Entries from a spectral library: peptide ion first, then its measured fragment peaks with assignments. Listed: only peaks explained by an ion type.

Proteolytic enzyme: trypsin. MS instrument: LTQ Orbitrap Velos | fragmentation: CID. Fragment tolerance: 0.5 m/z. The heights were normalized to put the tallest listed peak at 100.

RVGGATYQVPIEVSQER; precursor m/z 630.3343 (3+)
m=417.2 i=20 "b8++" | m=432.2 i=7 "y3+" | m=457.8 i=18 "b9-H2O++" | m=466.8 i=60 "b9++" | m=479.3 i=100 "y8++" |
m=515.4 i=6 "b10++" | m=519.3 i=10 "y4+" | m=528.9 i=8 "y9++" | m=542.3 i=5 "b6+" | m=571.8 i=7 "b11++" |
m=618.4 i=14 "y5+" | m=636.5 i=7 "b12++" | m=686.0 i=20 "b13++" | m=705.4 i=7 "b7+" | m=729.5 i=20 "b14++" |
m=747.3 i=11 "y6+" | m=784.4 i=4 "b15-H2O++" | m=793.6 i=20 "b15++" | m=833.4 i=26 "b8+" | m=834.5 i=6 "b8+ isotope" |
m=860.5 i=4 "y7+" | m=932.5 i=53 "b9+" | m=933.5 i=16 "b9+ isotope" | m=957.5 i=83 "y8+" | m=958.5 i=25 "y8+ isotope" |
m=1056.6 i=5 "y9+"
Chance of being right: 0.99